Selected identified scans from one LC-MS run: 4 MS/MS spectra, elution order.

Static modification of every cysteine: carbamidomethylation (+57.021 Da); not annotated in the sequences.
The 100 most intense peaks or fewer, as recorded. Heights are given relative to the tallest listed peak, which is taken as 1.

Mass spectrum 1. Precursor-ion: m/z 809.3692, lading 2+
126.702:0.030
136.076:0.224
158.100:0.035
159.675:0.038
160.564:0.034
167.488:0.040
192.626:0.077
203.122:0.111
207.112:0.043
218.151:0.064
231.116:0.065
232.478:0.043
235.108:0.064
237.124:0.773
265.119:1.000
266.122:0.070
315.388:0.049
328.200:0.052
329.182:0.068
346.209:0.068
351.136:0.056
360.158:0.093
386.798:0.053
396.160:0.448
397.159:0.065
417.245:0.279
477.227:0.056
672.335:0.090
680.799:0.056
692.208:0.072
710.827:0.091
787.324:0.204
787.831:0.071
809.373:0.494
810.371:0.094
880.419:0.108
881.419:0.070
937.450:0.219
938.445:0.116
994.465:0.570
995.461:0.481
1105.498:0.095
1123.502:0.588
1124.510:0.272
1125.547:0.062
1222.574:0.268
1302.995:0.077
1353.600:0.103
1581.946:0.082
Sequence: TYMVEGGGSSTMAQAK (confidence 99%)
Monoisotopic mass: 1616.7174 Da
What each peak is: {"136.08": "Y immonium", "203.12": "int. MV-CO", "218.15": "y2", "231.12": "int. MV", "237.12": "a2", "265.12": "b2", "266.12": "b2+i", "328.20": "y3-H2O", "329.18": "y3-NH3", "346.21": "y3", "360.16": "int. MVE", "396.16": "b3", "397.16": "b3+i", "417.25": "y4", "809.37": "p^2", "880.42": "y9", "881.42": "y9+i", "937.45": "y10", "938.45": "y10+i", "994.47": "y11", "995.46": "y11+i", "1105.50": "y12-H2O", "1123.50": "y12", "1124.51": "y12+i", "1222.57": "y13"}

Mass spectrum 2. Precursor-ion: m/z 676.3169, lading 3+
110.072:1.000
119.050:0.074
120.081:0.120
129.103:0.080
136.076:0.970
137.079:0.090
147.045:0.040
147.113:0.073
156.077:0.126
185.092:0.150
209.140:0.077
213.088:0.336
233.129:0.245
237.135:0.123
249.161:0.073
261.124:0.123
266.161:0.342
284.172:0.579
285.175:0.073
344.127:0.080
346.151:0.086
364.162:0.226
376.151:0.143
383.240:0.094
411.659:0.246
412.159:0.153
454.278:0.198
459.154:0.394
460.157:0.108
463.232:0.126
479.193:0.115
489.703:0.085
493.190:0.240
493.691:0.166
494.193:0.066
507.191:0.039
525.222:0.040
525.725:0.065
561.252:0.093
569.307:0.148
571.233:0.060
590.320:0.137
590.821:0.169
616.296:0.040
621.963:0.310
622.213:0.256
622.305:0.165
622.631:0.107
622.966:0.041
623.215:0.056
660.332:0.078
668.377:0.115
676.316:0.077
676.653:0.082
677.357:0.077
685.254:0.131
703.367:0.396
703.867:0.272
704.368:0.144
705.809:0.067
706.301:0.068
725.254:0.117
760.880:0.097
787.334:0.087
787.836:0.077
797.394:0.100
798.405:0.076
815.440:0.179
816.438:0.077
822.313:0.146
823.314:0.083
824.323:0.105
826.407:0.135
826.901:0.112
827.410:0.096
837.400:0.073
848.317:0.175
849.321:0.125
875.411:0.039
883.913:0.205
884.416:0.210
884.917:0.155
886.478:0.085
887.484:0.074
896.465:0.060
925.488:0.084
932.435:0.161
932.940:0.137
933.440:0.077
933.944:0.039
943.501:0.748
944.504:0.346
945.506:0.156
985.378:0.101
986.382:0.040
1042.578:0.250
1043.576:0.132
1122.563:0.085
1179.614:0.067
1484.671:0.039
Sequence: YPDMDPEHVGAFVDAVHK (confidence 99%)
Monoisotopic mass: 2025.9255 Da
What each peak is: {"110.07": "H immonium", "120.08": "F immonium", "129.10": "y1-H2O", "136.08": "Y immonium", "137.08": "Y immonium+i", "147.11": "y1", "185.09": "int. PD-CO", "209.14": "int. HV-CO", "213.09": "int. PD", "233.13": "a2", "237.14": "int. HV", "261.12": "b2", "266.16": "y2-H2O", "284.17": "y2", "285.18": "y2+i", "344.13": "int. PDM", "346.15": "int. PEH-H2O", "364.16": "int. PEH", "376.15": "b3", "383.24": "y3", "454.28": "y4", "459.15": "int. PDMD", "460.16": "int. PDMD+i", "463.23": "int. PEHV", "479.19": "a4", "493.19": "b8^2", "493.69": "b8^2+i", "494.19": "b8^2+2i", "507.19": "b4", "569.31": "y5", "571.23": "b10^2", "590.32": "y11^2", "590.82": "y11^2+i", "621.96": "y17^3", "622.21": "b5", "668.38": "y6", "676.32": "p^3", "676.65": "p^3+i", "685.25": "int. PDMDPE", "703.37": "y13^2", "703.87": "y13^2+i", "704.37": "y13^2+2i", "760.88": "y14^2", "787.33": "b14^2", "787.84": "b14^2+i", "815.44": "y7", "816.44": "y7+i", "826.41": "y15^2", "826.90": "y15^2+i", "827.41": "y15^2+2i", "848.32": "b7", "849.32": "b7+i", "875.41": "y16-NH3^2", "883.91": "y16^2", "884.42": "y16^2+i", "884.92": "y16^2+2i", "886.48": "y8", "887.48": "y8+i", "925.49": "y9-H2O", "932.44": "y17^2", "932.94": "y17^2+i", "933.44": "y17^2+2i", "933.94": "y17^2+3i", "943.50": "y9", "944.50": "y9+i", "945.51": "y9+2i", "985.38": "b8", "986.38": "b8+i", "1042.58": "y10", "1043.58": "y10+i", "1179.61": "y11"}

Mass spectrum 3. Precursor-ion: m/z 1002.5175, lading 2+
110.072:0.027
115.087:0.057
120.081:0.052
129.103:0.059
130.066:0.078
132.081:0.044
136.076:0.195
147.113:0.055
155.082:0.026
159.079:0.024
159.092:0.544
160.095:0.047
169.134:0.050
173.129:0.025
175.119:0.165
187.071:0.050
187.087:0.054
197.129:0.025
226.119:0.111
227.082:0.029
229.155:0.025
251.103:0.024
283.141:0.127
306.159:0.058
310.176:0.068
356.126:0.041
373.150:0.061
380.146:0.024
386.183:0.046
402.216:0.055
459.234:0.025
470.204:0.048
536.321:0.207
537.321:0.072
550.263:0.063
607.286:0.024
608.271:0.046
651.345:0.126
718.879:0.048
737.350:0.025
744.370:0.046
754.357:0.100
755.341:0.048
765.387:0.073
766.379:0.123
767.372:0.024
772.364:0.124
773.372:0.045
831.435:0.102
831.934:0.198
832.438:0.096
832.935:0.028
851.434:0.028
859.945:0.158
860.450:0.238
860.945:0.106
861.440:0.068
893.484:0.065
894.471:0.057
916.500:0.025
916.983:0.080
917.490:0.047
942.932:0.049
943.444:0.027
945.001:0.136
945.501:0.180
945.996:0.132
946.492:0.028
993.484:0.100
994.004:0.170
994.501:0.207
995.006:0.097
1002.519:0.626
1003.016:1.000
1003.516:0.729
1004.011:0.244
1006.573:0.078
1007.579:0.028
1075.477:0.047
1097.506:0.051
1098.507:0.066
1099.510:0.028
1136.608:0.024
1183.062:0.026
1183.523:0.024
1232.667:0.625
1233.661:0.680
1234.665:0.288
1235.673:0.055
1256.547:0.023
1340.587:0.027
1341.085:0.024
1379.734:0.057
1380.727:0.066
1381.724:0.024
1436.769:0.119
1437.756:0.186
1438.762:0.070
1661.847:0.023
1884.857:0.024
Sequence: N[Deamidated]GLGPQGFPELKNDTFLR (confidence 99%)
Monoisotopic mass: 2003.0112 Da
What each peak is: {"120.08": "F immonium", "175.12": "y1", "283.14": "int. GPQ", "536.32": "y4", "537.32": "y4+i", "550.26": "b6-H2O", "607.29": "b7-H2O", "608.27": "b7-NH3", "651.35": "y5", "718.88": "y12^2", "744.37": "a8", "754.36": "b8-H2O", "755.34": "b8-NH3", "765.39": "y6", "772.36": "b8", "773.37": "b8+i", "831.44": "y14^2", "831.93": "y14^2+i", "832.44": "y14^2+2i", "832.94": "y14^2+3i", "851.43": "y15-NH3^2", "859.95": "y15^2", "860.45": "y15^2+i", "860.95": "y15^2+2i", "861.44": "y15^2+3i", "893.48": "y7", "916.50": "y16^2", "945.00": "y17^2", "945.50": "y17^2+i", "946.00": "y17^2+2i", "946.49": "y17^2+3i", "994.00": "p-NH3^2", "994.50": "p-NH3^2+i", "995.01": "p-NH3^2+2i", "1002.52": "p^2", "1003.02": "p^2+i", "1003.52": "p^2+2i", "1004.01": "p^2+3i", "1006.57": "y8", "1007.58": "y8+i", "1232.67": "y10", "1233.66": "y10+i", "1234.67": "y10+2i", "1235.67": "y10+3i", "1379.73": "y11", "1380.73": "y11+i", "1381.72": "y11+2i", "1436.77": "y12", "1661.85": "y14"}

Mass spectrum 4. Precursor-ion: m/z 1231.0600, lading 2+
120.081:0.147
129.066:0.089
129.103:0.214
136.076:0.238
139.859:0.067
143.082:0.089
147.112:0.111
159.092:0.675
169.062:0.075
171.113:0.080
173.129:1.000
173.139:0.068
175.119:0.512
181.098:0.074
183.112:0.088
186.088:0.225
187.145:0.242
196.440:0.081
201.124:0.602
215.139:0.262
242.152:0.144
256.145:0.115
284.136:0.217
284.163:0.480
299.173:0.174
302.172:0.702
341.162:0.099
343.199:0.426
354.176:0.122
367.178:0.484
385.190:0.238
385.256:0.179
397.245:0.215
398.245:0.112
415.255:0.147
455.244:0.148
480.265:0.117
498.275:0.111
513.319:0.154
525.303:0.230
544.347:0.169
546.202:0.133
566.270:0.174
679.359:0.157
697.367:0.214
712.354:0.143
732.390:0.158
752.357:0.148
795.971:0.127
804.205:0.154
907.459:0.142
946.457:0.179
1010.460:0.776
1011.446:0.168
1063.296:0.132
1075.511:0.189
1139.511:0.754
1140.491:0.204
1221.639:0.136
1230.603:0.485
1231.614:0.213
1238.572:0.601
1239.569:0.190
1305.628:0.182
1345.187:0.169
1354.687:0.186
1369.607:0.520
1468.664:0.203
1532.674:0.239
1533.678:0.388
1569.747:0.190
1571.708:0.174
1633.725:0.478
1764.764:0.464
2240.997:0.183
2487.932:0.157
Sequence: AGAPWTLMTYMVEGGGSSTM[Oxidation]AQAK (confidence 90%)
Monoisotopic mass: 2460.1124 Da
What each peak is: {"129.07": "b2", "129.10": "y1-H2O", "136.08": "Y immonium", "147.11": "y1", "159.09": "W immonium", "201.12": "y2-NH3", "367.18": "int. PWT-H2O", "385.19": "int. PWT", "498.28": "int. PWTL", "566.27": "b6-H2O", "679.36": "b7-H2O", "697.37": "b7", "752.36": "y7", "946.46": "y11-CH4SO", "1010.46": "y11", "1139.51": "y12", "1238.57": "y13", "1239.57": "y13+i", "1369.61": "y14", "1532.67": "y15", "1533.68": "y15+i", "1633.73": "y16", "1764.76": "y17"}

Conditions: In terms of species, the sample is from Homo sapiens. MS2 fragmentation method: HCD.